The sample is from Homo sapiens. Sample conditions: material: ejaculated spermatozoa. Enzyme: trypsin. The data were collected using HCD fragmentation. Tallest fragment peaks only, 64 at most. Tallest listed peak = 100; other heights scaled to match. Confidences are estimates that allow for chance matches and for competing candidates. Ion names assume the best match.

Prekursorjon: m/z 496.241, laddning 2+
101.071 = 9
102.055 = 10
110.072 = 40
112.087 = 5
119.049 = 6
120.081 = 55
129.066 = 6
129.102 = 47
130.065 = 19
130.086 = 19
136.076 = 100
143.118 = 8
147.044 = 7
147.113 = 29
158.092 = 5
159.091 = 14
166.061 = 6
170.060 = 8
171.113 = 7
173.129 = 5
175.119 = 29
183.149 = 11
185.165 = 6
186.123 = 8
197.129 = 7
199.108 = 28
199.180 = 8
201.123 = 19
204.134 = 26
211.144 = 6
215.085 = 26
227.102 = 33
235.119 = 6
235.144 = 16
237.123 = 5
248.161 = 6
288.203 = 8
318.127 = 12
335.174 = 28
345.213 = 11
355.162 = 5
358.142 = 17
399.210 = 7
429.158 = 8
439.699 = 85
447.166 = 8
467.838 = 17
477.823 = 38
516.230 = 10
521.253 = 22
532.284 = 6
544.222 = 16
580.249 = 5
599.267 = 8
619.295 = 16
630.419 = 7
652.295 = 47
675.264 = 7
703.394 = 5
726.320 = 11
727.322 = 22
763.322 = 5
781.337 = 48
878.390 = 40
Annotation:
- y1, 147.113
- y2, 204.134
- y3, 335.174
- y4, 521.253
- y5, 652.295
- y6, 781.337
- y7, 878.390
- y7^2, 439.699
- b2, 211.144
- y1-18, 129.102
- y1-17, 130.086
- y2-18, 186.123
- y6-18, 763.322
- a2, 183.149
- internal PEM, 358.142
- internal EMW-18, 429.158
- internal EMW, 447.166
- internal PEMW, 544.222
- internal PEMWM, 675.264
- Imm-E, 102.055
- Imm-W, 159.091
Possible identities: {"IPEMWMGK": 0.99}
Modified residues: none
Elemental formula: C45H70N10O11S2
Protein's organism: Homo sapiens
Observed mass: 990.467 Da